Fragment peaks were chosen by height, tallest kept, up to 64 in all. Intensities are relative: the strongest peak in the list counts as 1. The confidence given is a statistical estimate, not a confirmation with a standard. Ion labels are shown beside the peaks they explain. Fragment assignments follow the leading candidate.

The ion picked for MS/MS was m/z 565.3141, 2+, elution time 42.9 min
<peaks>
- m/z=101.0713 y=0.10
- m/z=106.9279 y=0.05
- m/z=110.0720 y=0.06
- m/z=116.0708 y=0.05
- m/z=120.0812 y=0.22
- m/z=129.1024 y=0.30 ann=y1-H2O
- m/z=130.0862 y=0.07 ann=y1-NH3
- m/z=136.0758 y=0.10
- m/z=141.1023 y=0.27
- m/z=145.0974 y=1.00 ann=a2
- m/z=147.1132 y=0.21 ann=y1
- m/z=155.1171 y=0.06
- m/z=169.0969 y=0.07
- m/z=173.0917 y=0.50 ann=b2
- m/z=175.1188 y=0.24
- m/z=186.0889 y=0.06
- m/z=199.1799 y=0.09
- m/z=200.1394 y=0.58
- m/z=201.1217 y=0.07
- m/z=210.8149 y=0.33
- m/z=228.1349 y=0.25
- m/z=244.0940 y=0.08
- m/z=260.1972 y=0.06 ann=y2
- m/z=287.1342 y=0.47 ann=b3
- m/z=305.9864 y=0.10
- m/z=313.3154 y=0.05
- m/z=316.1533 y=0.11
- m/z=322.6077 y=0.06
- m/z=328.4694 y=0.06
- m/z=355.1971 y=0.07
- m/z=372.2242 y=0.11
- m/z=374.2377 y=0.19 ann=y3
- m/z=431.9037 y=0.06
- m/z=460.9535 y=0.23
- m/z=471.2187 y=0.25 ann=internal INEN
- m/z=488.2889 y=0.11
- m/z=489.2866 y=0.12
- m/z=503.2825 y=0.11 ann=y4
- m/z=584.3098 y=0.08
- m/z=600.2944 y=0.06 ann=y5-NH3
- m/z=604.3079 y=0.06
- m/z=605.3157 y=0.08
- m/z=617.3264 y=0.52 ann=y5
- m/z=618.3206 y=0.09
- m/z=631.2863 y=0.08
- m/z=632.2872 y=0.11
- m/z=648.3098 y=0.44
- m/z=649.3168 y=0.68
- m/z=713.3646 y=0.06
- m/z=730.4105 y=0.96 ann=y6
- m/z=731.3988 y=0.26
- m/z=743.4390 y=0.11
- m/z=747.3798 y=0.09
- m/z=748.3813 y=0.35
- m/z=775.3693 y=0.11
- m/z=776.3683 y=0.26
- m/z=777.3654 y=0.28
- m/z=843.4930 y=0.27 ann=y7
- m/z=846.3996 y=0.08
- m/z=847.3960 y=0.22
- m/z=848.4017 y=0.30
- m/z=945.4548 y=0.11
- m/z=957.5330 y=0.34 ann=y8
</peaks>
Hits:
  TANIINENLK (99%)
Molecular formula: C48H84N14O17
Precursor mass error: -0.2 ppm
Matched intensity: 41%
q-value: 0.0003
Protein match: Solute-binding lipoprotein (CD630_11310, Q18AZ4)
Residues: 433-442
Measured neutral mass: 1128.614 Da

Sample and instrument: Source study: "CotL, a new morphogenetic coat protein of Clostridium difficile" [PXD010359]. Species of origin: Clostridioides difficile 630. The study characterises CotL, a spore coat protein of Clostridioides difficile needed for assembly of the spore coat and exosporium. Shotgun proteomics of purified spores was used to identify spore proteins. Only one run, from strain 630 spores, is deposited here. Sample details: strain: 630; material: spores; extract: total spore proteins, urea 8 M. Protease for the digest: trypsin. Spectra were acquired by HCD fragmentation; the instrument was Q Exactive HF.